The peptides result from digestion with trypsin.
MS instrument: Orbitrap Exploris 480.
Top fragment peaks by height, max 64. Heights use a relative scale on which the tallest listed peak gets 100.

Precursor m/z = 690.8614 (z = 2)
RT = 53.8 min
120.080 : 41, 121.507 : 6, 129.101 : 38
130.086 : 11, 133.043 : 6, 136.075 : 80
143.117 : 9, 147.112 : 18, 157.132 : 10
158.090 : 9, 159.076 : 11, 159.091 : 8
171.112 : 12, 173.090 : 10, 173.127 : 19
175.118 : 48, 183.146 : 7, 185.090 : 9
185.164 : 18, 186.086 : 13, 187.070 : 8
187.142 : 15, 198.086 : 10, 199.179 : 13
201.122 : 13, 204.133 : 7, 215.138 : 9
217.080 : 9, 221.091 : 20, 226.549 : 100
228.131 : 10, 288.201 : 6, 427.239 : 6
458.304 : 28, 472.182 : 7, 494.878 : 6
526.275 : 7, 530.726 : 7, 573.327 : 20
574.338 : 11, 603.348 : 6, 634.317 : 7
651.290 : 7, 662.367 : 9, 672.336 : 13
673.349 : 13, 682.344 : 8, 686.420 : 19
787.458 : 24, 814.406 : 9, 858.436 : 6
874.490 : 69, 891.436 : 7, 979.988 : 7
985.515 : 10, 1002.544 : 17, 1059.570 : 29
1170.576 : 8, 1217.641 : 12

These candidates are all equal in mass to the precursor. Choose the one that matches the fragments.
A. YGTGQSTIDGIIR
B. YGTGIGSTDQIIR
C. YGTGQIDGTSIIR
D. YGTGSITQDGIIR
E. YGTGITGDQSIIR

A, that is, YGTGQSTIDGIIR. Series b and y, matched ions: 11 for A, 6 for B, 7 for C, 8 for D and 6 for E.

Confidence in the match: 99%
Fragment assignments:
- 136.075: imm(Y)
- 874.490: y8
- 175.118: y1
- 1059.570: y10
- 458.304: y4
- 787.458: y7
- 573.327: y5
- 221.091: b2
- 686.420: y6
- 1002.544: y9
- 187.142: TI-CO internal
- 186.086: GQ internal
- 1217.641: y12
- 171.112: GI internal
- 159.076: GT internal
- 985.515: y9-NH3
- 143.117: GI-CO internal
- 158.090: y1-NH3
- 215.138: TI internal
- 682.344: parent-NH3++
- 288.201: y2